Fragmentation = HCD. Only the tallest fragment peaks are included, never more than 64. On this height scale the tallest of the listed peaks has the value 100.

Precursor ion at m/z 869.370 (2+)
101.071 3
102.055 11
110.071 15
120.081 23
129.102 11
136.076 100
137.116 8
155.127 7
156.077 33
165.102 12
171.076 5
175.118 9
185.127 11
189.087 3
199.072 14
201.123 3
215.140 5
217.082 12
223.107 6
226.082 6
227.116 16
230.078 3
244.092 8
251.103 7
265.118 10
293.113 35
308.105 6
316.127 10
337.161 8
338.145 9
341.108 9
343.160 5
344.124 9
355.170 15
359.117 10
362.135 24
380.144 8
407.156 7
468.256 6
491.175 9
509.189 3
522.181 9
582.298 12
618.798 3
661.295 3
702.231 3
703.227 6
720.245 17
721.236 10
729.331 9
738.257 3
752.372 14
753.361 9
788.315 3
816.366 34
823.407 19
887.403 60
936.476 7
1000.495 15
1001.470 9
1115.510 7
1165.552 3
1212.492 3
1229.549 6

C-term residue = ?
H = histidine.

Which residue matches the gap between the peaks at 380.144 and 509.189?
The two peaks differ by 129.045; this matches glutamate (E), residue mass 129.043.

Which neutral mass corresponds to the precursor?
The value is 1736.725 Da, the product of (m/z − 1.00728) and 2.

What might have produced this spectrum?
ESYENDIASM(ox)NLQAH (confidence 0.99)

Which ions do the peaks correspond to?
101.071 -> immonium Q | 102.055 -> a1 | 110.071 -> immonium H | 136.076 -> immonium Y | 156.077 -> y1 | 185.127 -> int IA | 189.087 -> a2 | 199.072 -> b2-H2O | 217.082 -> b2 | 223.107 -> int SY-CO | 226.082 -> int EN-H2O | 227.116 -> y2 | 230.078 -> int ND | 244.092 -> int EN | 251.103 -> int SY | 265.118 -> int YE-CO | 293.113 -> int YE | 337.161 -> y3-H2O | 338.145 -> y3-NH3 | 341.108 -> int END-H2O | 343.160 -> int NDI | 355.170 -> y3 | 359.117 -> int END | 362.135 -> b3-H2O | 380.144 -> b3 | 407.156 -> int YEN | 468.256 -> y4 | 491.175 -> b4-H2O | 509.189 -> b4 | 522.181 -> int YEND | 582.298 -> y5 | 720.245 -> b6-H2O | 721.236 -> b6-NH3 | 729.331 -> y6 | 738.257 -> b6 | 752.372 -> y7-CH4SO | 816.366 -> y7 | 823.407 -> y8-CH4SO | 887.403 -> y8 | 1000.495 -> y9 | 1115.510 -> y10 | 1165.552 -> y11-CH4SO | 1229.549 -> y11

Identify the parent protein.
Insulin-like growth factor 2 mRNA-binding protein 3 (IGF2BP3, O00425), residues 349 to 363.

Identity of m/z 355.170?
You are looking at y3 at m/z 355.170, which corresponds to the last 3 residues (QAH), charge 1+.

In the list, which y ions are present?
y1, y2, y3, y4, y5, y6, y7, y8, y9, y10 and y11.

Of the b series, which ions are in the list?
b2, b3, b4 and b6.